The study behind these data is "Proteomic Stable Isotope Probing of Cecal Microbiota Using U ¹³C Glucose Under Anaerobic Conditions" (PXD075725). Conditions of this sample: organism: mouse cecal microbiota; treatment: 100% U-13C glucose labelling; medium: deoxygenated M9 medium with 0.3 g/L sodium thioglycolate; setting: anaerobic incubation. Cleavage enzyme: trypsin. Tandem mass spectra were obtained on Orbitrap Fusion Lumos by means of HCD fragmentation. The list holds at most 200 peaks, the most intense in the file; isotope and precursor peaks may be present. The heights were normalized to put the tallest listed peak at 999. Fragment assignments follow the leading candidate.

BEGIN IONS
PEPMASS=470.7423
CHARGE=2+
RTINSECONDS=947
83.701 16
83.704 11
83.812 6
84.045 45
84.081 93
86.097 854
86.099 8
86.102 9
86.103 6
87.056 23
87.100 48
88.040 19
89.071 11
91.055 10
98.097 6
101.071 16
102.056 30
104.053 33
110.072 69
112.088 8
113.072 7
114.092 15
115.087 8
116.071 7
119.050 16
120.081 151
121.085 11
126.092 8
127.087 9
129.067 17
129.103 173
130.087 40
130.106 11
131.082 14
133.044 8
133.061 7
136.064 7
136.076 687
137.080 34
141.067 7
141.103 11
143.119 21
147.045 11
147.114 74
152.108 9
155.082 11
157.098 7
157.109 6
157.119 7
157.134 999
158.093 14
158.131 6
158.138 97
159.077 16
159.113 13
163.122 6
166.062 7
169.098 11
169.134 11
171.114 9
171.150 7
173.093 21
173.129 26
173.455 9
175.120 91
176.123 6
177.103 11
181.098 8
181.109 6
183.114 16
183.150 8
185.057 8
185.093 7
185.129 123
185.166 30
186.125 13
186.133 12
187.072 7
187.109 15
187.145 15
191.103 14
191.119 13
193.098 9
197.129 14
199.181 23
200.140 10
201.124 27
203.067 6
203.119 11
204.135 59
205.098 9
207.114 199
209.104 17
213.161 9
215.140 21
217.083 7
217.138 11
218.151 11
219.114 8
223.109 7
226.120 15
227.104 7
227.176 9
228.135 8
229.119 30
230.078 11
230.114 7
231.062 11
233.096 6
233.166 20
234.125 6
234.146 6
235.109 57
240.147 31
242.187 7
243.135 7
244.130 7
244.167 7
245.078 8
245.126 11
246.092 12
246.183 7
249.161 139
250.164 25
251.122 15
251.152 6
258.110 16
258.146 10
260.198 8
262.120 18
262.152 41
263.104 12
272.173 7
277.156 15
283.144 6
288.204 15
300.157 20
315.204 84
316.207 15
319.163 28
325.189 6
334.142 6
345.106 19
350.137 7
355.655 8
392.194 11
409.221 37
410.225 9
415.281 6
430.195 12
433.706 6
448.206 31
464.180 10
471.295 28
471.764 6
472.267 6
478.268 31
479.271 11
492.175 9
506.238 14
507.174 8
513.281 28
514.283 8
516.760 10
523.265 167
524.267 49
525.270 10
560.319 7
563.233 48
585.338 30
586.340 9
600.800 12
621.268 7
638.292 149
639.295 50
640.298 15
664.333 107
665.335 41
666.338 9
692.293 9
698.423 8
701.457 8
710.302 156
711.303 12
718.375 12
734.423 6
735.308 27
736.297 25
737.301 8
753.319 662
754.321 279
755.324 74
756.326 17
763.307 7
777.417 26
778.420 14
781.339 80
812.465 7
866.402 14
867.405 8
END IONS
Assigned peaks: 147.114 y1 +K, 218.151 y2 +A, 315.204 y3 +P, 478.268 y4 +Y, 664.333 y6 +GE, 777.417 y7 +L, 277.156 b2 +YL, 129.103 y1-H2O, 130.087 y1-NH3, 200.140 y2-H2O, 201.124 y2-NH3, 249.161 a2, 300.157 internal LGE, 350.137 internal GEY, 84.045 imm. E-H2O, 84.081 imm. K-NH3, 86.097 imm. L/I, 102.056 imm. E, 136.076 imm. Y, 130.106 y1-H2O 13C, 137.080 imm. Y 13C, 250.164 a2 13C, 316.207 y3 13C, 479.271 y4 13C, 665.335 y6 13C, 666.338 y6 13C2, 778.420 y7 13C
Proposed sequence: YLGEYPAK [0.98]
Modifications: none | Molecular formula: C45H65N9O13 | Measured neutral mass: 939.470 Da | Stretches of unproven order: G3-E4